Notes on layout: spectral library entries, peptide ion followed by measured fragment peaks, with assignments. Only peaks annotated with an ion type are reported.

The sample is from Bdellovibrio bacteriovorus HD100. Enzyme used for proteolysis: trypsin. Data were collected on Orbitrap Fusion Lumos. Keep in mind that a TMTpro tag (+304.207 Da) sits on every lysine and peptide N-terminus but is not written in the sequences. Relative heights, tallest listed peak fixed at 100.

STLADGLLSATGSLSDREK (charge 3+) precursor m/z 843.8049
(305.214;24) [cleaved tag]
(368.734;59) [y3++]
(392.245;29) [b1]
(451.318;29) [y1]
(493.292;31) [b2]
(580.356;13) [y2]
(606.376;40) [b3]
(677.412;31) [b4]
(684.377;8) [y10++]
(719.436;9) [y3-NH3]
(727.889;17) [y11++]
(736.460;22) [y3]
(784.433;11) [y12++]
(792.439;100) [b5]
(837.800;22) [precursor-H2O+++]
(838.132;41) [precursor-NH3+++]
(849.461;59) [b6]
(869.484;71) [y14++]
(921.496;11) [y5-NH3]
(926.997;16) [y15++]
(934.551;11) [a7]
(938.519;15) [y5]
(962.539;52) [b7]
(1019.056;10) [y17++]
(1019.562;15) [y17++ M+1]
(1069.579;15) [y18++]
(1075.631;23) [b8]
(1296.704;29) [y9]
(1367.742;24) [y10]
(1454.774;52) [y11]
(1567.859;31) [y12]
(1737.950;17) [y14]
(1738.961;23) [y14 M+1]
(1793.935;7) [b16]
(1794.950;12) [b16 M+1]
(1852.998;11) [y15]
(1924.029;9) [y16]
Probability correct: 0.99

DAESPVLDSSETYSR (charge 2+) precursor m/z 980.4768
(420.240;45) [b1]
(491.277;8) [b2]
(526.260;20) [y4]
(620.322;24) [b3]
(679.356;8) [a4]
(707.353;26) [b4]
(829.366;100) [y7]
(875.474;8) [a6]
(903.472;14) [b6]
(944.392;14) [y8]
(971.469;18) [precursor-H2O++]
(1016.560;13) [b7]
(1131.591;24) [b8]
(1253.596;31) [y11]
(1340.632;31) [y12]
(1469.671;16) [y13]
(1540.710;42) [y14]
Probability correct: 0.99

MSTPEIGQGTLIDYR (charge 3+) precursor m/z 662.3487
(175.119;9) [y1]
(199.107;8) [int TP]
(227.102;23) [int PE]
(254.149;6) [int GTL-H2O]
(272.160;2) [int GTL]
(299.171;3) [int IGQ]
(305.213;5) [cleaved tag]
(321.155;6) [y2-NH3]
(338.182;100) [y2]
(408.258;4) [a1]
(436.181;3) [y3-NH3]
(436.254;20) [b1]
(453.208;15) [y3]
(474.248;2) [y8-H2O++]
(505.276;7) [b2-H2O]
(523.286;21) [b2]
(566.291;15) [y4]
(596.338;10) [a3]
(606.322;33) [b3-H2O]
(624.333;83) [b3]
(679.376;13) [y5]
(762.417;1) [y6-H2O]
(780.422;12) [y6]
(819.435;5) [y7-H2O]
(822.433;16) [a5]
(837.445;42) [y7]
(850.428;90) [b5]
(935.520;3) [a6]
(947.491;3) [y8-H2O]
(948.481;5) [y8-NH3]
(963.512;8) [b6]
(965.502;10) [y8]
(1004.516;5) [y9-H2O]
(1005.504;11) [y9-NH3]
(1020.529;6) [b7]
(1022.524;37) [y9]
(1117.594;2) [y10-H2O]
(1135.610;6) [y10]
(1136.611;6) [y10 M+1]
(1264.652;1) [y11]
(1265.659;2) [y11 M+1]
Probability correct: 0.99